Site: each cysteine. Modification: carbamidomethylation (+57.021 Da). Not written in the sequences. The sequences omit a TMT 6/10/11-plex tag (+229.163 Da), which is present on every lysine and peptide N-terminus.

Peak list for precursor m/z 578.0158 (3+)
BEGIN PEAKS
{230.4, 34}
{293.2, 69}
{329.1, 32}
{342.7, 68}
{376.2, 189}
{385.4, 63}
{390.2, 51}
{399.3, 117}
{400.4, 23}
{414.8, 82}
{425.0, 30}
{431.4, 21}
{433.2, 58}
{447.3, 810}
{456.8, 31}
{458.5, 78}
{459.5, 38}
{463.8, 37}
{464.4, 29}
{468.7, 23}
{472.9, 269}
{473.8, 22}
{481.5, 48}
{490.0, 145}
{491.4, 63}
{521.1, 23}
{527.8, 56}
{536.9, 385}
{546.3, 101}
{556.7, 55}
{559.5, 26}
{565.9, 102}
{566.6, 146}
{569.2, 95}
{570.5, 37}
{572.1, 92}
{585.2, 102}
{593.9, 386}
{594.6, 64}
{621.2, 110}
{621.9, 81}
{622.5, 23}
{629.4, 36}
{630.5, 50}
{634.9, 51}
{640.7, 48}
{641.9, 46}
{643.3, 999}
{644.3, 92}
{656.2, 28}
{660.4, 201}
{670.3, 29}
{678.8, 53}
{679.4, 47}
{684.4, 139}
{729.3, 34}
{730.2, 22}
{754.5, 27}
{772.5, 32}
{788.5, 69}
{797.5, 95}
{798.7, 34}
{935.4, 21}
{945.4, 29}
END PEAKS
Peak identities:
643.3  b9 2+ or y9 2+
447.3  y2
593.9  b8 2+
536.9  b7 2+
472.9  b6 2+
660.4  y4
376.2  y1
684.4  b4
399.3  b5 2+
546.3  y3
797.5  b5
572.1  parent-H2O 3+
788.5  y5
798.7  b5 isotope
935.4  y6
Likeliest peptide: FAHVIFQNVAK (high)
Elemental formula: C77[13C]8H132N18[15N]2O18
Calculated mass: 1731.0238 Da
Explained intensity: 60%
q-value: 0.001
Measured neutral mass: 1731.026 Da
Residues the ladder does not order: F1-V4

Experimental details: Species listed for the study: Homo sapiens and Mus musculus. Experimental condition: material: sorted blood reticulocytes; method: TMT multiplexed, SPS-MS3 with FAIMS; fraction: BPRP fraction 01. Enzyme: trypsin. Which fragmentation method? CID. Low-resolution MS/MS; allow 0.5 m/z on fragment masses.